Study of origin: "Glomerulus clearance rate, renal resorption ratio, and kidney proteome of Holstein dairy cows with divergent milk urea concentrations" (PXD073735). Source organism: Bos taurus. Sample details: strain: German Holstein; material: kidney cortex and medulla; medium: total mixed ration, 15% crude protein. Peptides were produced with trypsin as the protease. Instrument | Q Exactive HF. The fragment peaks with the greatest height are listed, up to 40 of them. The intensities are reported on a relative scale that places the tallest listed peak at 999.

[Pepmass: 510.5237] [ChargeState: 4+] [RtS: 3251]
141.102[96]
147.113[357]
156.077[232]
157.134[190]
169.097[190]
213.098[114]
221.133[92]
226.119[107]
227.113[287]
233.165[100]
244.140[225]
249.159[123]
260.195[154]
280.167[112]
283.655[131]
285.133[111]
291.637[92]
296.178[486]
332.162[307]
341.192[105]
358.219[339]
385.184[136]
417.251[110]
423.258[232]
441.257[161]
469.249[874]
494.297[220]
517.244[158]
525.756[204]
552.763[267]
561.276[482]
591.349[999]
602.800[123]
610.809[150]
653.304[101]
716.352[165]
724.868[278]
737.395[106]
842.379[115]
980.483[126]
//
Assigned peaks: 147.113 y1 +K, 260.195 y2 +I, 423.258 y3 +Y, 494.297 y4 +A, 591.349 y5 +P, 296.178 y5^2, 737.395 y13^2, 244.140 b2 +SR, 341.192 b3 +P, 469.249 b4 +Q, 283.655 b5^2 +P, 525.756 b9^2, 561.276 b10^2 +A, 610.809 b11^2 +V, 724.868 b13^2 +LD, 227.113 b2-NH3, 517.244 b9-NH3^2, 552.763 b10-NH3^2, 716.352 b13-NH3^2, 441.257 a4, 141.102 internal-PA-CO, 169.097 internal-PA, 226.119 internal-PQ, 285.133 internal-FH, 332.162 internal-PAY, 653.304 internal-PAEFHA
Peptide: SRPQPAEFHAVLDPAYIK
Estimated confidence: confident
PTMs: none | Elemental formula: C94H143N25O26 | Precursor error: +1.0 ppm | Matched intensity: 78% | Backbone bonds with an ion: 12 of 17 | From protein: Sulfurtransferase (MPST, A0A3Q1M9D2) | Organism: Bos taurus | Measured neutral mass: 2038.066 Da